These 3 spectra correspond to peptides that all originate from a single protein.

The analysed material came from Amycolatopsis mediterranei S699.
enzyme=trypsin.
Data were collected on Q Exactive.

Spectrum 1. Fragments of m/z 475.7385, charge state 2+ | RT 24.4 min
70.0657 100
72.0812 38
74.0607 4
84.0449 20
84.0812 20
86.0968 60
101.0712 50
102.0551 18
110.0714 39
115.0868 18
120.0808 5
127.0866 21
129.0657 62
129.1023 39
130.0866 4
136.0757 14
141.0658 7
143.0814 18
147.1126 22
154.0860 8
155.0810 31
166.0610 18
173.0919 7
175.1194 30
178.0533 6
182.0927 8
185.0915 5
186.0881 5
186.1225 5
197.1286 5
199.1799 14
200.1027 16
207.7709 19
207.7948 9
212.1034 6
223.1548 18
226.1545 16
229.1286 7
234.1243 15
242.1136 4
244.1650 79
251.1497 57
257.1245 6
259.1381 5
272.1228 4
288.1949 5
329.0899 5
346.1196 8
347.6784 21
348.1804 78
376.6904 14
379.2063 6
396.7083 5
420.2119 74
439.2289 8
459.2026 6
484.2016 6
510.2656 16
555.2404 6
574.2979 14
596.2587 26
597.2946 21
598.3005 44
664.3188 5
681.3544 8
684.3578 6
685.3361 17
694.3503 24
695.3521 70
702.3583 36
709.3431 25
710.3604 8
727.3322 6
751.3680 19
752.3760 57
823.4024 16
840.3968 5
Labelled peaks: 175.1194 is y1 | 439.2289 is y3 | 510.2656 is y4 | 597.2946 is y5 | 694.3503 is y6 | 347.6784 is y6 2+ | 751.3680 is y7 | 129.0657 is b2 | 200.1027 is b3 | 257.1245 is b4 | 259.1381 is y2-NH3 | 182.0927 is b3-H2O | 101.0712 is a2 | 229.1286 is a4 | 242.1136 is int(GPS) | 70.0657 is imm(P) | 74.0607 is imm(T) | 136.0757 is imm(Y)
Sequence: GAAGPSAYTR (prob. 0.99)

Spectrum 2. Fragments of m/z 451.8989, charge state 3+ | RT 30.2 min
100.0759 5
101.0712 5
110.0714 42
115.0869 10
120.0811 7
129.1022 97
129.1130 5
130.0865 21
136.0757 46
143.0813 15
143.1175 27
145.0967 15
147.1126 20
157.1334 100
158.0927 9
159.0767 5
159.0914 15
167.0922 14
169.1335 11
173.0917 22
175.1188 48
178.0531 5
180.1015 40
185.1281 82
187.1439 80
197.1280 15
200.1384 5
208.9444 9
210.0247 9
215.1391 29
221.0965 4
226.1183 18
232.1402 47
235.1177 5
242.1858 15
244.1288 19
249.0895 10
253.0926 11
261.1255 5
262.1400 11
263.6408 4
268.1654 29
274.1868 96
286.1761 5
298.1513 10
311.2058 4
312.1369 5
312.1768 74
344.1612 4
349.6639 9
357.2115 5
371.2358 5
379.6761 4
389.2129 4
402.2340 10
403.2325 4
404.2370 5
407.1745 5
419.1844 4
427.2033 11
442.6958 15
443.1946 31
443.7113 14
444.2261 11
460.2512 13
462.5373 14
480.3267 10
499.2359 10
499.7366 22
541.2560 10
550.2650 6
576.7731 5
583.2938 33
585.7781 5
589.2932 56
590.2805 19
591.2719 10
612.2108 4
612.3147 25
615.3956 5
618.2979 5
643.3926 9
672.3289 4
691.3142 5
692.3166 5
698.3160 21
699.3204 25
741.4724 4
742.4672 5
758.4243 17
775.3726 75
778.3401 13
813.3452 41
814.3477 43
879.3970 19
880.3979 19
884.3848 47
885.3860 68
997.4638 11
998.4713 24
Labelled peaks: 175.1188 is y1 | 274.1868 is y2 | 389.2129 is y3 | 263.6408 is y4 2+ | 583.2938 is y5 | 698.3160 is y6 | 349.6639 is y6 2+ | 813.3452 is y7 | 407.1745 is y7 2+ | 884.3848 is y8 | 442.6958 is y8 2+ | 997.4638 is y9 | 499.2359 is y9 2+ | 185.1281 is b2 | 357.2115 is b4 | 590.2805 is b12 2+ | 158.0927 is y1-NH3 | 576.7731 is y11-NH3 2+ | 157.1334 is a2 | 226.1183 is int(AAT-H2O) | 244.1288 is int(AAT) | 268.1654 is int(ATL-H2O) | 286.1761 is int(ATL) | 110.0714 is imm(H) | 129.1130 is imm(R)
Sequence: LAATLADDGHDVR (prob. 0.98)
Apparently also in the isolation window: KWELDGR, charge 2, m/z 452.24; its peaks: 232.1402 is y2 | 444.2261 is b3 | 460.2512 is y4 | 589.2932 is y5 | 672.3289 is b5 | 775.3726 is y6

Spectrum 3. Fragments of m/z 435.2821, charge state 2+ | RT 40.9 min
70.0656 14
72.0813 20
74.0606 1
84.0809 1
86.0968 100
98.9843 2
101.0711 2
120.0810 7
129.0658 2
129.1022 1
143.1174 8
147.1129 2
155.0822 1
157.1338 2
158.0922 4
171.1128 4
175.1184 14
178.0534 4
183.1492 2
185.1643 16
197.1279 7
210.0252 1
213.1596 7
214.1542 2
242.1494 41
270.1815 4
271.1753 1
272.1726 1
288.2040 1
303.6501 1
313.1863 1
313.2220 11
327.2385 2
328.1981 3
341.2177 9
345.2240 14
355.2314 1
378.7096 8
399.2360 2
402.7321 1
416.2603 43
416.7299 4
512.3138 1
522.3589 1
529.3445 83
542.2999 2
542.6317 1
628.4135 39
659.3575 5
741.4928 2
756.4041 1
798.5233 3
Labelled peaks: 175.1184 is y1 | 288.2040 is y2 | 345.2240 is y3 | 416.2603 is y4 | 529.3445 is y5 | 628.4135 is y6 | 741.4928 is y7 | 798.5233 is y8 | 129.0658 is b2 | 242.1494 is b3 | 341.2177 is b4 | 158.0922 is y1-NH3 | 271.1753 is y2-NH3 | 328.1981 is y3-NH3 | 399.2360 is y4-NH3 | 512.3138 is y5-NH3 | 101.0711 is a2 | 214.1542 is a3 | 313.2220 is a4 | 143.1174 is int(GL-CO) | 171.1128 is int(GL) | 185.1643 is int(LV-CO) | 213.1596 is int(LV) | 270.1815 is int(GLV) | 355.2314 is int(IAGL) | 72.0813 is imm(V) | 86.0968 is imm(L/I)
Sequence: AGLVIAGLR (prob. 0.99)

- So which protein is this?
  Glycosyl transferase (RAM_38040, A0A9R0P4J2).

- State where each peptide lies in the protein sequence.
  LAATLADDGHDVR (22-34), AGLVIAGLR (87-95), GAAGPSAYTR (125-134).

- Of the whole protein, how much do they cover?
  32/376 residues (9%).